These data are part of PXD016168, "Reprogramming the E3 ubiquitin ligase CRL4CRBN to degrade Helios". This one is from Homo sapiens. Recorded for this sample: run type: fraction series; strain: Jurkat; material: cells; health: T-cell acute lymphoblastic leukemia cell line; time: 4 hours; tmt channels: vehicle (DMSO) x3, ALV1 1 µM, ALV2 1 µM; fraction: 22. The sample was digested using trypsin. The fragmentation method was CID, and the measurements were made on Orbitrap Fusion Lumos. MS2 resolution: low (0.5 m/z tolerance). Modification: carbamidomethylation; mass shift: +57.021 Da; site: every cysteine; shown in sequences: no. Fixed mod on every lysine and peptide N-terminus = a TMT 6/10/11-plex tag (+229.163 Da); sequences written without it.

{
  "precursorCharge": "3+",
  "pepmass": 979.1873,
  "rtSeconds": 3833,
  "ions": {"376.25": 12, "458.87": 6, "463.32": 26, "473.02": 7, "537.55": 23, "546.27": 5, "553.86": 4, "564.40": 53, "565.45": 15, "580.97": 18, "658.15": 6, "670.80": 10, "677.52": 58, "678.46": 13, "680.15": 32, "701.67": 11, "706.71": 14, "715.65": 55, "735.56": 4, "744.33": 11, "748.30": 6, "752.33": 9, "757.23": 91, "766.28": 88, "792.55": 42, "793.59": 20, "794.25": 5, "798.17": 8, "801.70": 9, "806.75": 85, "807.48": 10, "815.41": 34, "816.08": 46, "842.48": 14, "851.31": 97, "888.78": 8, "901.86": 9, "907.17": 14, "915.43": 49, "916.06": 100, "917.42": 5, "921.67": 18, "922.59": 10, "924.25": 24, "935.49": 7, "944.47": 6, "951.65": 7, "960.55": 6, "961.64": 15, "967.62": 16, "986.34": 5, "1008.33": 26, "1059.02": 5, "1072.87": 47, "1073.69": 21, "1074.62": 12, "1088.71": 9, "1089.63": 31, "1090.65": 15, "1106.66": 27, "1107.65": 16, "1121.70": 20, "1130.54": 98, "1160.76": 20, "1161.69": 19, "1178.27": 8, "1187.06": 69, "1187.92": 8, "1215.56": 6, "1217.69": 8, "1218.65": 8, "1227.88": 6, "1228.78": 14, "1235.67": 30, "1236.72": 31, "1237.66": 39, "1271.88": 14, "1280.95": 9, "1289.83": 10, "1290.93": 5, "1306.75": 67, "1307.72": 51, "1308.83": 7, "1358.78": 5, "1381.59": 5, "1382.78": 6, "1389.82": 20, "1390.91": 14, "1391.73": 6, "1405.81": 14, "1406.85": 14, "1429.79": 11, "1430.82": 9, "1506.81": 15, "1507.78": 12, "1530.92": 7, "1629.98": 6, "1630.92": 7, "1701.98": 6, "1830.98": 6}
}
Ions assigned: 1130.54 [b17++], 851.31 [b12++], 766.28 [b10++], 1187.06 [b18++], 1306.75 [y10], 677.52 [y4], 715.65 [b9++], 564.40 [y3], 1307.72 [y10 iso1], 915.43 [b13++], 1072.87 [b16++], 792.55 [y5], 815.41 [b11++], 680.15 [b8++], 1089.63 [y8-NH3], 1235.67 [y9], 1106.66 [y8], 1008.33 [b15++], 463.32 [y2], 537.55 [b5++], 1160.76 [b6], 793.59 [y5 iso1], 580.97 [b6++], 921.67 [y6], 1107.65 [y8 iso1], 1506.81 [y12], 1090.65 [y8-NH3 iso1], 565.45 [y3 iso1], 961.64 [y7-NH3], 1405.81 [y11], 1406.85 [y11 iso1], 1271.88 [b20-H2O++], 678.46 [y4 iso1], 1507.78 [y12 iso1], 376.25 [y1], 1429.79 [b9], 701.67 [b2], 922.59 [y6 iso1], 1088.71 [y8-H2O], 1430.82 [b9 iso1], 1280.95 [b20++], 1217.69 [y9-H2O], 888.78 [y15++], 473.02 [b4++], 1630.92 [b11 iso1], 1530.92 [b10], 944.47 [b4], 1629.98 [b11], 960.55 [y7-H2O], 1358.78 [b8], 553.86 [y8++]
First choice: KNNEESPTATVAEQGEDITSK
Confidence: 99%
Modified residues: only the fixed ones; Formula: C115[13C]12H210N29[15N]3O46; Theoretical neutral mass: 2934.5391 Da; Precursor mass error: +0.3 ppm; Share of listed intensity explained: 63%; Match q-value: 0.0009; From protein: Peptidyl-prolyl cis-trans isomerase FKBP5 (FKBP5, Q13451); Protein positions: 8-28